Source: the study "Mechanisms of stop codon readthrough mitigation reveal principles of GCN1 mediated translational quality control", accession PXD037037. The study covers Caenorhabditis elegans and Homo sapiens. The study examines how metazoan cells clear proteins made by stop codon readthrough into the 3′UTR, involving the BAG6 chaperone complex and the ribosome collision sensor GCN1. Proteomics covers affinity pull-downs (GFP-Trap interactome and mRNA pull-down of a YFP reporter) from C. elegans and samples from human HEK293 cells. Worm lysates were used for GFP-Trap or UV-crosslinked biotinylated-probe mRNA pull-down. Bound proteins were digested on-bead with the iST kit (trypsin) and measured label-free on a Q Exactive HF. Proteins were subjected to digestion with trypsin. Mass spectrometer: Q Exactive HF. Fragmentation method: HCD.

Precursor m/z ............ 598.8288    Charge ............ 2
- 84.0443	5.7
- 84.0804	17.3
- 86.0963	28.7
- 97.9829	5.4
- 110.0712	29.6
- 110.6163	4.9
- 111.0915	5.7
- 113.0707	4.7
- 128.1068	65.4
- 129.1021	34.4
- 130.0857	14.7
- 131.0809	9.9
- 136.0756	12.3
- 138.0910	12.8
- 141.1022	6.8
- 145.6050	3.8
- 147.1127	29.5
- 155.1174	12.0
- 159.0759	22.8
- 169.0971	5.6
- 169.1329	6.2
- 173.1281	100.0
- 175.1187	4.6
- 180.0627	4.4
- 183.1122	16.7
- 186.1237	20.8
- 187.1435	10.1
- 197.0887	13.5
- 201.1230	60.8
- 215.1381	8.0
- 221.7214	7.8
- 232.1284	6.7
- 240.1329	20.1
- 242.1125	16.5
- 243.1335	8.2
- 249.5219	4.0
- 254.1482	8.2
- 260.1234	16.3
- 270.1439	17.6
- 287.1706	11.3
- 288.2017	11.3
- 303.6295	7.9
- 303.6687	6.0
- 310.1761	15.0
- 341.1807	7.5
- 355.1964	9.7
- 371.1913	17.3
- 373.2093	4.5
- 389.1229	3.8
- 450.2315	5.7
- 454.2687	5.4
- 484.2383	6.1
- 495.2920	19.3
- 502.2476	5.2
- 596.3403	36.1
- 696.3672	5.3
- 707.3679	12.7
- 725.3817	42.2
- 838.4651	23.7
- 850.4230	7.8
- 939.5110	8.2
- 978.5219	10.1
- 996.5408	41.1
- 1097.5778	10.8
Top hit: VTGTLETK(+57.02)YK 90%
Mods: carbamidomethylation on K8; Share of listed intensity explained: 67%; Bonds covered: 9 of 9; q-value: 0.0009; Source protein: Non-selective voltage-gated ion channel VDAC2 (VDAC2, P45880); Location: 65-74; Organism: Homo sapiens; Measured neutral mass: 1195.643 Da; Order not shown by the fragments: none
Annotated peaks: 84.0443: imm E-H2O | 84.0804: imm K-NH3 | 86.0963: imm L/I | 129.1021: y1-H2O+ | 130.0857: y1-NH3+ | 131.0809: internal TG-CO | 136.0756: imm Y | 147.1127: y1+ | 159.0759: internal TG | 173.1281: a2+ | 183.1122: b2-H2O+ | 187.1435: internal TL-CO | 201.1230: b2+ | 215.1381: internal TL | 240.1329: b3-H2O+ | 242.1125: internal TGT-H2O | 243.1335: internal LE | 260.1234: internal TGT | 287.1706: internal TK(+57.02) | 310.1761: y2+ | 341.1807: b4-H2O+ | 373.2093: internal TGTL | 450.2315: internal TK(+57.02)Y | 454.2687: b5-H2O+ | 495.2920: y3+ | 596.3403: y4+ | 707.3679: y5-H2O+ | 725.3817: y5+ | 838.4651: y6+ | 939.5110: y7+ | 978.5219: y8-H2O+ | 996.5408: y8+ | 1097.5778: y9+